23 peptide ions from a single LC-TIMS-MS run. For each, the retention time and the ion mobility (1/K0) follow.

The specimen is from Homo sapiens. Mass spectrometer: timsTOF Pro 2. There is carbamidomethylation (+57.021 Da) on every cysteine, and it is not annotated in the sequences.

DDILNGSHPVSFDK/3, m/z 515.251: 57.9 min, 1/K0 0.871
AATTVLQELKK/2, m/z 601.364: 46.7 min, 1/K0 0.972
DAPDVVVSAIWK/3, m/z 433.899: 82.5 min, 1/K0 0.797
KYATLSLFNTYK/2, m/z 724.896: 63.8 min, 1/K0 1.052
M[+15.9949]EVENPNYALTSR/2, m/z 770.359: 47.1 min, 1/K0 1.042
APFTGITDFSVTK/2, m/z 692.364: 73.9 min, 1/K0 0.997
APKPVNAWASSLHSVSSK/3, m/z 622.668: 50.5 min, 1/K0 0.958
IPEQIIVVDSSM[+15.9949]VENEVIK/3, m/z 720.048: 84.1 min, 1/K0 0.971
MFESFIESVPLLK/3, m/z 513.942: 99.3 min, 1/K0 0.854
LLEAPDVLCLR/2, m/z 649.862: 80.4 min, 1/K0 0.966
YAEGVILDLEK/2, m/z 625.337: 75.8 min, 1/K0 0.978
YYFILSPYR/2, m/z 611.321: 79.1 min, 1/K0 0.953
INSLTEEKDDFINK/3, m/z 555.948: 53.2 min, 1/K0 0.830
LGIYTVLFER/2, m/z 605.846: 86.5 min, 1/K0 0.932
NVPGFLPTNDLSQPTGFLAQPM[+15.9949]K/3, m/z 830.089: 89.0 min, 1/K0 1.073
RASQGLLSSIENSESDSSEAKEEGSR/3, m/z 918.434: 52.1 min, 1/K0 1.032
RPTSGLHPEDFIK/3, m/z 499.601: 50.0 min, 1/K0 0.887
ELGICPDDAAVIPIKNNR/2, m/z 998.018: 69.2 min, 1/K0 1.181
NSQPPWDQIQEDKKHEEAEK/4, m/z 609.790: 40.7 min, 1/K0 0.878
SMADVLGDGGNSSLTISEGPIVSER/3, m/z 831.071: 82.6 min, 1/K0 1.059
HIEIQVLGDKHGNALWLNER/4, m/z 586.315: 66.6 min, 1/K0 0.888
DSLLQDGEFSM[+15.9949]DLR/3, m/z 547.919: 74.6 min, 1/K0 0.854
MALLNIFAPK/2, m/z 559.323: 87.9 min, 1/K0 0.911